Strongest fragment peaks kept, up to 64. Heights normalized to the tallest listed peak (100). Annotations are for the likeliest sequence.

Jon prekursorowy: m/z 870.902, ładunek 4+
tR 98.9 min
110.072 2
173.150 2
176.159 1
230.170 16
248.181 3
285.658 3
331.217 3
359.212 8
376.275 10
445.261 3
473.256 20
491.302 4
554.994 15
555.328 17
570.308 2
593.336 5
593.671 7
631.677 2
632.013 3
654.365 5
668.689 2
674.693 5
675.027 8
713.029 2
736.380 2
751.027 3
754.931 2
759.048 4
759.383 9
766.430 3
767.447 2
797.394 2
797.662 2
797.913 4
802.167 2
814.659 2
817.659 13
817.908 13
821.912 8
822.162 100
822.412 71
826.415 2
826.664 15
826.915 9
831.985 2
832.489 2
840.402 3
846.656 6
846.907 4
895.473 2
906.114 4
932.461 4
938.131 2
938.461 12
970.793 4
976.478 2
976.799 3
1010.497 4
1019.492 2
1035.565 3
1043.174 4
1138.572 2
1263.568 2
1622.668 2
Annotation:
- y_1 +K(tmt), 376.275
- y_2 +D, 491.302
- y_3 +Y, 654.365
- y_4 +L, 767.447
- y_7 +PGN, 1035.565
- y_10++ +K(tmt)RN, 831.985
- y_10+++, 554.994
- y_11+++ +D, 593.336
- y_12+++ +D, 631.677
- y_13+++ +E, 674.693
- y_14+++ +D, 713.029
- b_1 +(tmt)-E, 359.212
- b_2 +N, 473.256
- b_3 +P, 570.308
- b_5 +PV, 766.430
- b_6 +E, 895.473
- b_7 +D, 1010.497
- a_1, 331.217
- a_2, 445.261
- intact tag, 230.170
- y_10+++ M+1, 555.328
- y_11+++ M+1, 593.671
- y_12+++ M+1, 632.013
- y_13+++ M+1, 675.027
- y_10++ M+1, 832.489
Call: (tmt)-ENPPVEDS(ph)S(ph)DEDDK(tmt)RNPGNLYDK(tmt)
ID confidence: near certain
Next best: none
PTMs: a TMT 6/10/11-plex tag on the N-terminus, phosphorylation on S8, phosphorylation on S9, a TMT 6/10/11-plex tag on K14 and a TMT 6/10/11-plex tag on K23
Formula: C132[13C]12H227N34[15N]3O58P2
Explained intensity: 32%
Bond coverage: 16 of 22
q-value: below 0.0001
Protein: Dolichyl-diphosphooligosaccharide--protein glycosyltransferase subunit STT3B (Stt3b, Q3TDQ1)
Residues: 488-510
Taxon: Mus musculus
Precursor neutral mass: 3479.579 Da
Order not shown by the fragments: P4-V5, K14-N16, P17-N19

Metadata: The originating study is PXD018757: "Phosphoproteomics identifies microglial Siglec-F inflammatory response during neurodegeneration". Sample: Mus musculus. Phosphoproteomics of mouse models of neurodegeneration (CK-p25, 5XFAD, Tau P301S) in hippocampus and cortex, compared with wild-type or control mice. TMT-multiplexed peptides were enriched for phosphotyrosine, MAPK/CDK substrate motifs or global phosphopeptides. Enzyme: trypsin. Frag. method: HCD.